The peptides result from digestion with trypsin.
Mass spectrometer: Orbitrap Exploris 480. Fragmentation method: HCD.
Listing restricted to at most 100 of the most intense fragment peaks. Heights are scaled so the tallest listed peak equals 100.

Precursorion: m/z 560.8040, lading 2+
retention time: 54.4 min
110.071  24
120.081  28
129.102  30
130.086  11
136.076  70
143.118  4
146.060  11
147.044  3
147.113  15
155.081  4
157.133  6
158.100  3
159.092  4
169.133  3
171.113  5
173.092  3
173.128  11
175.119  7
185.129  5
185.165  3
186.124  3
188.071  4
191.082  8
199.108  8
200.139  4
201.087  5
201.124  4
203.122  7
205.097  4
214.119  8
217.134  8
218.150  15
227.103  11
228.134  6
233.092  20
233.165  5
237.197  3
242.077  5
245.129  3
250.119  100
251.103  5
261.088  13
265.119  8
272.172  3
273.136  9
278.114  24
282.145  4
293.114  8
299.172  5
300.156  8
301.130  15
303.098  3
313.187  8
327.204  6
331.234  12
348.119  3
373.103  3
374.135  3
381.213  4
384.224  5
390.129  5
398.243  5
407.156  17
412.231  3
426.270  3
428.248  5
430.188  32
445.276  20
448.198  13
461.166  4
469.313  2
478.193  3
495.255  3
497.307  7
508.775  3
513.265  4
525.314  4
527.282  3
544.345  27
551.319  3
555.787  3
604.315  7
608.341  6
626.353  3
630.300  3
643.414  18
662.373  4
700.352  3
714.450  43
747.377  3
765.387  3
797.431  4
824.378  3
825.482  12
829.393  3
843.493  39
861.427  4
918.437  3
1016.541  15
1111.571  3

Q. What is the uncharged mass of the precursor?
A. (m/z − 1.00728) × 2 = 1119.593 Da.

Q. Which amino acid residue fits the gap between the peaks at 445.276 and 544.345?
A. Subtraction gives 99.069, which matches the residue mass of valine (V) (99.068).

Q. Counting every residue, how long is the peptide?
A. 10 amino acid residues.

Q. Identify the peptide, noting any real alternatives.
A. NYEAVVNLAK
Assignment confidence: very high, 99%

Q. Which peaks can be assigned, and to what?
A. a2 250.119; Imm-Y 136.076; y7 714.450; y8 843.493; y1-H2O 129.102; y5 544.345; b2 278.114; y4 445.276; y6 643.414; b3 407.156; y2 218.150; y1 147.113; b2-NH3 261.088; y3 331.234; y8-H2O 825.482; y1-NH3 130.086; internal VN 214.119; internal YE 293.114; internal VVN 313.187; internal YE-CO 265.119; internal EAV 300.156; internal LA-CO 157.133; internal NL 228.134; internal VNL 327.204; internal VNLA 398.243; internal EA 201.087; internal AV 171.113; y4-NH3 428.248; b3-NH3 390.129; internal LA 185.129; internal AVVN 384.224; internal NLA 299.172; y2-H2O 200.139; b4-NH3 461.166; internal AV-CO 143.118; y2-NH3 201.124; internal EAV-H2O 282.145; b4 478.193; internal VN-CO 186.124; internal EA-CO 173.092; internal VVNL 426.270

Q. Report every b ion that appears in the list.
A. b2, b3 and b4.

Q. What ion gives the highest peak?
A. The peak at m/z 250.119 is assigned to a2, which represents the first 2 residues (NY), charge 1+, minus CO.

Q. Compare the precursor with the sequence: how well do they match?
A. Theory gives m/z 560.8035; the error is then +0.9 ppm.